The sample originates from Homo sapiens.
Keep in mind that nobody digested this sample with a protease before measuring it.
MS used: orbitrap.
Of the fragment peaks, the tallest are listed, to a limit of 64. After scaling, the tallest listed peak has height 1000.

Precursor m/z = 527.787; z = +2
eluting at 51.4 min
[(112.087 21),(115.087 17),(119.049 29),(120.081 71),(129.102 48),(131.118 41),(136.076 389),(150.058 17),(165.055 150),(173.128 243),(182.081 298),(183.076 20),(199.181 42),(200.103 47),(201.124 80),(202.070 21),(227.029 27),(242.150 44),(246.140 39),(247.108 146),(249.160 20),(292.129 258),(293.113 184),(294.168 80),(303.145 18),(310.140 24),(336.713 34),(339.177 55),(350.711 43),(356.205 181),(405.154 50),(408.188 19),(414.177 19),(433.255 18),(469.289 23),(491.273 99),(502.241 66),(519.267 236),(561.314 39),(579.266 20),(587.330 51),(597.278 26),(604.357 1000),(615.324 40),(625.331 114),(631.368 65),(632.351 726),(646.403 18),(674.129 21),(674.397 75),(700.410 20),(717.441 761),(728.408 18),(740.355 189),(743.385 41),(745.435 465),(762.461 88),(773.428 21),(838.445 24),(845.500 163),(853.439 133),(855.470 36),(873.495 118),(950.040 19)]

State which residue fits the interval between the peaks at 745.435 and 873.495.
Gap 128.060: glutamine (Q), residue mass 128.059.

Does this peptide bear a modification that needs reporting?
Negative.

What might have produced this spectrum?
AQRYLLQY 0.99

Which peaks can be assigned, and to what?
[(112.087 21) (R-NH3 immonium),(115.087 17) (unassigned),(119.049 29) (unassigned),(120.081 71) (unassigned),(129.102 48) (unassigned),(131.118 41) (unassigned),(136.076 389) (Y immonium),(150.058 17) (unassigned),(165.055 150) (unassigned),(173.128 243) (unassigned),(182.081 298) (y1),(183.076 20) (b2-NH3),(199.181 42) (unassigned),(200.103 47) (b2),(201.124 80) (unassigned),(202.070 21) (unassigned),(227.029 27) (unassigned),(242.150 44) (unassigned),(246.140 39) (unassigned),(247.108 146) (unassigned),(249.160 20) (unassigned),(292.129 258) (y2-H2O),(293.113 184) (y2-NH3),(294.168 80) (unassigned),(303.145 18) (unassigned),(310.140 24) (y2),(336.713 34) (unassigned),(339.177 55) (b3-NH3),(350.711 43) (unassigned),(356.205 181) (b3),(405.154 50) (unassigned),(408.188 19) (unassigned),(414.177 19) (unassigned),(433.255 18) (RYL internal),(469.289 23) (unassigned),(491.273 99) (a4),(502.241 66) (b4-NH3),(519.267 236) (b4),(561.314 39) (QRYL internal),(579.266 20) (unassigned),(587.330 51) (unassigned),(597.278 26) (unassigned),(604.357 1000) (a5),(615.324 40) (b5-NH3),(625.331 114) (unassigned),(631.368 65) (unassigned),(632.351 726) (b5),(646.403 18) (unassigned),(674.129 21) (unassigned),(674.397 75) (unassigned),(700.410 20) (unassigned),(717.441 761) (a6),(728.408 18) (b6-NH3),(740.355 189) (unassigned),(743.385 41) (unassigned),(745.435 465) (b6),(762.461 88) (unassigned),(773.428 21) (unassigned),(838.445 24) (y6-NH3),(845.500 163) (a7),(853.439 133) (unassigned),(855.470 36) (y6),(873.495 118) (b7),(950.040 19) (unassigned)]

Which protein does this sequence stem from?
Proteasome subunit alpha type-4 (PSMA4, P25789), residues 94 to 101.